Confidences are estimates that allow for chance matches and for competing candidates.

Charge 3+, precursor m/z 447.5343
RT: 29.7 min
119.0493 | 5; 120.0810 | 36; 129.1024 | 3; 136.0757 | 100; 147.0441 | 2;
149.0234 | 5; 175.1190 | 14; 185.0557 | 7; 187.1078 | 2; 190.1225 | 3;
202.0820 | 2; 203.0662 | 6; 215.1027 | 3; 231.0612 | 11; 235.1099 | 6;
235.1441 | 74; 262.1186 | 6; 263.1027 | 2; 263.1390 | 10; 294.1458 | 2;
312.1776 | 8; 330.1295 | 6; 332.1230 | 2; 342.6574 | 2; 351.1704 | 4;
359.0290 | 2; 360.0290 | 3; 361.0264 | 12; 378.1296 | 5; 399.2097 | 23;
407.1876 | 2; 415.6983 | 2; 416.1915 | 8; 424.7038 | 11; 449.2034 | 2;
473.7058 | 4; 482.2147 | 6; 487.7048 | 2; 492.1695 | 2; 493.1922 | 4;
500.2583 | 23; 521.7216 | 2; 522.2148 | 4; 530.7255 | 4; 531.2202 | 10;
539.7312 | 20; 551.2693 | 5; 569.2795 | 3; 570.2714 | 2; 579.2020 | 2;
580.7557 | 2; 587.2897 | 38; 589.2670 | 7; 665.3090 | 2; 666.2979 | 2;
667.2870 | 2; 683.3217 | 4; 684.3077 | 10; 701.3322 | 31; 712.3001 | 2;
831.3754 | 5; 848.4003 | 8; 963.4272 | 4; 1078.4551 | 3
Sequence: YVDDFNSTSHR
Reliability: almost certain
PTMs: none; Monoisotopic mass: 1339.5793 Da; Precursor mass error: +1.3 ppm; Matched intensity: 88%; Bond coverage: 10 of 10; Taxon: Homo sapiens; Observed mass: 1339.581 Da; Residues the ladder does not order: none
Fragment assignments: 120.08 = imm. F | 136.08 = imm. Y | 175.12 = y1 | 187.11 = VD-CO internal | 202.08 = NS internal | 203.07 = DD-CO internal | 215.10 = VD internal | 231.06 = DD internal | 235.11 = DF-CO internal | 235.14 = a2 | 262.12 = FN internal | 263.10 = DF internal | 263.14 = b2 | 294.15 = y5(2+) | 312.18 = y2 | 330.13 = VDD internal | 342.66 = y6-NH3(2+) | 351.17 = y6(2+) | 378.13 = DDF internal | 399.21 = y3 | 415.70 = y7-H2O(2+) | 416.19 = y7-NH3(2+) | 424.70 = y7(2+) | 473.71 = y8-NH3(2+) | 482.21 = y8(2+) | 492.17 = DDFN internal | 493.19 = b4 | 500.26 = y4 | 530.73 = y9-H2O(2+) | 531.22 = y9-NH3(2+) | 539.73 = y9(2+) | 569.28 = y5-H2O | 580.76 = y10-NH3(2+) | 587.29 = y5 | 589.27 = y10(2+) | 683.32 = y6-H2O | 684.31 = y6-NH3 | 701.33 = y6 | 831.38 = y7-NH3 | 848.40 = y7 | 963.43 = y8 | 1078.46 = y9

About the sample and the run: The sample derives from Homo sapiens. Fragment ions were generated by HCD.